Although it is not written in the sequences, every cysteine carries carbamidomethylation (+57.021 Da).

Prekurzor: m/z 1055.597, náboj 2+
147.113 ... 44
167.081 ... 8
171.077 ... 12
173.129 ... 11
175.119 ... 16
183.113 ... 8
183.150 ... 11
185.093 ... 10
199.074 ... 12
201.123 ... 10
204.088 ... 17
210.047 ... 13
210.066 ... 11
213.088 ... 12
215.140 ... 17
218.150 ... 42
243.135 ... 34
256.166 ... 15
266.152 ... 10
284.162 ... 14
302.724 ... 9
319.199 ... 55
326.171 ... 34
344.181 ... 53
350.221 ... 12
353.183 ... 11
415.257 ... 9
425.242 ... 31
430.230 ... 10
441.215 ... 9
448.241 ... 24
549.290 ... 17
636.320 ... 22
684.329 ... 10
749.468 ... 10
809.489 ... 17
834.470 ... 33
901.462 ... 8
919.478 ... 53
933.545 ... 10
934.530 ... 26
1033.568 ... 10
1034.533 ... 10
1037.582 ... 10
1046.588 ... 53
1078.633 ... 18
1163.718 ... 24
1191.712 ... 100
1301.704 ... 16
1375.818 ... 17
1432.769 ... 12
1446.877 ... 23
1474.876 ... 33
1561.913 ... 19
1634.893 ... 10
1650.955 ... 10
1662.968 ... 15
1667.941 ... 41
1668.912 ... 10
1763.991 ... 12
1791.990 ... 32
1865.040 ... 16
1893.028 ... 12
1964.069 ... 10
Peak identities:
y1 +K 147.113
y2 +A 218.150
y3 +T 319.199
y4 +E 448.241
y5 +T 549.290
y6 +S 636.320
y9 +PSV 919.478
y13 1301.704
y16 +PLR 1667.941
y16^2 834.470
y18^2 +TV 934.530
b2 +LE 243.135
b3 +T 344.181
b7 809.489
b10 +PTA 1078.633
b11 +L 1191.712
b13 +PS 1375.818
b14 +V 1474.876
b15 +S 1561.913
b16 +T 1662.968
b17 +E 1791.990
b18 +T 1893.028
b19 +A 1964.069
y2-NH3 201.123
y4-H2O 430.230
y9-H2O 901.462
b3-H2O 326.171
b4-H2O 425.242
a2 215.140
a11 1163.718
a14 1446.877
a17 1763.991
a18 1865.040
precursor-H2O^2 1046.588
int PS-H2O 167.081
int PS 185.093
int PSV-H2O 266.152
int PSV 284.162
Proposed sequence: LETVPLRPTALPSVSTETAK, probability 99%
PTMs: none; Formula: C93H160N24O31; Calculated monoisotopic mass: 2109.1681 Da; Bond coverage: 13 of 19; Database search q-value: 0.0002; From protein: ZZ-type domain-containing protein (sqst-1, Q22436); Species: Caenorhabditis elegans; Measured neutral mass: 2109.179 Da; Residues the ladder does not order: L1-E2, P5-R7, P8-A10, P12-S13

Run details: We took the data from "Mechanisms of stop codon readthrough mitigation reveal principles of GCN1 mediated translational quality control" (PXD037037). Species in the dataset: Caenorhabditis elegans and Homo sapiens. The protease used was trypsin. Precursors were fragmented using HCD; instrument: Q Exactive HF.